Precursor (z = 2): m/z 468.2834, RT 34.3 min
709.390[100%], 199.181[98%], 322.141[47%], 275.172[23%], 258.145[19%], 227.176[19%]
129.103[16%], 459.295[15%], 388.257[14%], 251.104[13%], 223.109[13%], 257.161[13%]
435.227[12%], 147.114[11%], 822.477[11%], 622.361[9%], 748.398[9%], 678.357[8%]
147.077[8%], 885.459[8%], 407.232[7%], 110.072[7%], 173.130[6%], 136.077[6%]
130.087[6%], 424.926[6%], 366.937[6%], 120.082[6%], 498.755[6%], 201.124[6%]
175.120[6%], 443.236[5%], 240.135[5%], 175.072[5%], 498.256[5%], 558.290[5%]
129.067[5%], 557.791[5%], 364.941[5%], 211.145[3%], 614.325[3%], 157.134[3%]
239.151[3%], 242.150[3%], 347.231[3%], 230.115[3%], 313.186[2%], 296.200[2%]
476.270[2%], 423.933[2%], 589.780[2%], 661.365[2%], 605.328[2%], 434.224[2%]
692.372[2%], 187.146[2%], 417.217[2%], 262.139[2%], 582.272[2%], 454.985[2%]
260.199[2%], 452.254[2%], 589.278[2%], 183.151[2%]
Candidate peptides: {"LISYAIQK": 0.99}
Modifications: none
Monoisotopic mass: 934.5488 Da
Cleavages seen: 7 of 7
From protein: Peptidoglycan recognition protein 3 (PGLYRP3, Q96LB9)
Protein's organism: Homo sapiens
Observed mass: 934.552 Da
Annotated peaks:
709.390[100%] "y6", 199.181[98%] "a2", 322.141[47%] "int. SYA", 275.172[23%] "y2", 258.145[19%] "y2-NH3", 227.176[19%] "b2"
129.103[16%] "y1-H2O", 459.295[15%] "y4", 388.257[14%] "y3", 251.104[13%] "int. SY", 223.109[13%] "int. SY-CO", 257.161[13%] "y2-H2O"
435.227[12%] "int. ISYA", 147.114[11%] "y1", 822.477[11%] "y7", 622.361[9%] "y5", 748.398[9%] "unknown", 678.357[8%] "unknown"
147.077[8%] "unknown", 885.459[8%] "unknown", 407.232[7%] "unknown", 110.072[7%] "unknown", 173.130[6%] "int. IS-CO", 136.077[6%] "imm(Y)"
130.087[6%] "y1-NH3", 424.926[6%] "unknown", 366.937[6%] "unknown", 120.082[6%] "unknown", 498.755[6%] "unknown", 201.124[6%] "int. IS"
175.120[6%] "unknown", 443.236[5%] "unknown", 240.135[5%] "unknown", 175.072[5%] "unknown", 498.256[5%] "unknown", 558.290[5%] "unknown"
129.067[5%] "unknown", 557.791[5%] "unknown", 364.941[5%] "unknown", 211.145[3%] "unknown", 614.325[3%] "unknown", 157.134[3%] "unknown"
239.151[3%] "unknown", 242.150[3%] "int. IQ", 347.231[3%] "unknown", 230.115[3%] "unknown", 313.186[2%] "int. AIQ", 296.200[2%] "b3-H2O"
476.270[2%] "unknown", 423.933[2%] "unknown", 589.780[2%] "unknown", 661.365[2%] "unknown", 605.328[2%] "y5-NH3", 434.224[2%] "unknown"
692.372[2%] "unknown", 187.146[2%] "unknown", 417.217[2%] "unknown", 262.139[2%] "unknown", 582.272[2%] "unknown", 454.985[2%] "unknown"
260.199[2%] "unknown", 452.254[2%] "unknown", 589.278[2%] "unknown", 183.151[2%] "unknown"

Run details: Organism(s): Homo sapiens. Fragmentation method: HCD.